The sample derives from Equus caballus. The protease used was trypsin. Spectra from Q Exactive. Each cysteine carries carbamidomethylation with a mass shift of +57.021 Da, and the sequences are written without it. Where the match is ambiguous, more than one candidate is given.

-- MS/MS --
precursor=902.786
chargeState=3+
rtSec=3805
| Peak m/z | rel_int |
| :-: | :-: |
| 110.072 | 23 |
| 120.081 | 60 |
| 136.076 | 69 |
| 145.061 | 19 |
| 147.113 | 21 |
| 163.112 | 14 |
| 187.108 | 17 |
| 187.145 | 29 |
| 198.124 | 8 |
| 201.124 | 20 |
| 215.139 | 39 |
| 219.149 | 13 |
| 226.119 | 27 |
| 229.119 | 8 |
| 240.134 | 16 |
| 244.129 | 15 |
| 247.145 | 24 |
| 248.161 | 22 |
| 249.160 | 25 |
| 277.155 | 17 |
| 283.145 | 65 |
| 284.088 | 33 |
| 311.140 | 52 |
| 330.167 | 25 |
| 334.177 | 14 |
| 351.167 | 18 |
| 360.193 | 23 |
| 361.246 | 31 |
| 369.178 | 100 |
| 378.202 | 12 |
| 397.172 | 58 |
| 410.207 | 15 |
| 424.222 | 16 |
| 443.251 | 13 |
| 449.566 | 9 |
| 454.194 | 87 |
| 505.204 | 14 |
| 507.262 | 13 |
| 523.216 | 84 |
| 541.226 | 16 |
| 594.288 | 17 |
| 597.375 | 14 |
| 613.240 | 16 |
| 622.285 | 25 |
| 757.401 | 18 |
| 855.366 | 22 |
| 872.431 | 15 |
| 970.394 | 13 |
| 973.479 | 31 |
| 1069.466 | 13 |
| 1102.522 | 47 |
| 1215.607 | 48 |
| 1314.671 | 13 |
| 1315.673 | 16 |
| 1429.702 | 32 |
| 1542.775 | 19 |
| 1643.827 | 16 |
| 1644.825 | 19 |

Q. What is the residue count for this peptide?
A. 24 amino acid residues.

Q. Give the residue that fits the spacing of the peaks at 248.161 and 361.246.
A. The distance between the peaks is 113.085, which fits the residue mass of leucine or isoleucine (L/I), 113.084.

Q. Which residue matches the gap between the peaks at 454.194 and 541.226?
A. Gap: 87.032 | Match: serine (S) | Residue mass: 87.032

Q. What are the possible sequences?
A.
1. [-17.0265]-QGDLGSVFYLTLDVLETDCHVLTK, almost certain, 99%

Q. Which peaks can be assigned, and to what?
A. 369.178 = a(4), 454.194 = b(5), 523.216 = b(6)-H2O, 136.076 = immonium Y, 283.145 = internal-FY-CO, 120.081 = immonium F, 397.172 = b(4), 311.140 = internal-FY, 1215.607 = y(10), 1102.522 = y(9), 215.139 = internal-LT, 284.088 = b(3), 1429.702 = y(12), 361.246 = y(3), 973.479 = y(8), 187.145 = internal-LT-CO, 226.119 = internal-GSV-H2O, 249.160 = internal-YL-CO, 330.167 = internal-TLD, 622.285 = b(7)-H2O, 247.145 = internal-VF, 110.072 = immonium H, 360.193 = internal-YLT-H2O, 248.161 = y(2), 147.113 = y(1), 201.124 = internal-DL-CO, 1644.825 = y(14) iso1, 145.061 = internal-GS, 1542.775 = y(13), 757.401 = y(6), 187.108 = internal-SV, 277.155 = internal-YL, 541.226 = b(6), 424.222 = internal-FYL, 1643.827 = y(14), 1315.673 = y(11) iso1, 244.129 = internal-GSV, 410.207 = internal-VFY, 872.431 = y(7), 334.177 = internal-SVF, 597.375 = y(5), 443.251 = internal-LTLD, 1314.671 = y(11), 219.149 = internal-VF-CO, 378.202 = internal-YLT, 229.119 = internal-DL